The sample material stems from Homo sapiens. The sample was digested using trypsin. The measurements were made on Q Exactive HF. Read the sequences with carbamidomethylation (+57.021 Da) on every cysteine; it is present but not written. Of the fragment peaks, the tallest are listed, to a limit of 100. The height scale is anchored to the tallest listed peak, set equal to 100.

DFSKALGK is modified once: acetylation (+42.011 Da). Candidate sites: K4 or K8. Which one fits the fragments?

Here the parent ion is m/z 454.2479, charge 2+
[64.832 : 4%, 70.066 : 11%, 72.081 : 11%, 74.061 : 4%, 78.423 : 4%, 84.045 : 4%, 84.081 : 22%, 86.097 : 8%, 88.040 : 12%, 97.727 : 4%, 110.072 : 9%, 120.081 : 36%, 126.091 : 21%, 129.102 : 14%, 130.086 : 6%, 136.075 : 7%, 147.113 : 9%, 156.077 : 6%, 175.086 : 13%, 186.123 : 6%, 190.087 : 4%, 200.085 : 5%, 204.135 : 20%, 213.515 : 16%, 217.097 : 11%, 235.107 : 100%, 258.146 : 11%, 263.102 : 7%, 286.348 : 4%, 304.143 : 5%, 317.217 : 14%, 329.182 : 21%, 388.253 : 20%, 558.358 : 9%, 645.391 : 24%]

Putting the modification on K4 matches y(2) at 204.135, y(3) at 317.217 and y(4) at 388.253; putting it on K8 does not. K4 is the modified position, so the peptide reads DFSK[Acetyl]ALGK.

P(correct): 99%
Labelled peaks: 147.113: y(1) | 204.135: y(2) | 317.217: y(3) | 388.253: y(4) | 558.358: y(5) | 645.391: y(6) | 263.102: b(2) | 129.102: y(1)-H2O | 130.086: y(1)-NH3 | 186.123: y(2)-H2O | 88.040: a(1) | 235.107: a(2) | 258.146: SK[Acetyl] internal | 329.182: SK[Acetyl]A internal | 84.081: immonium K-NH3 | 86.097: immonium L/I | 120.081: immonium F | 126.091: immonium K(ac)-NH3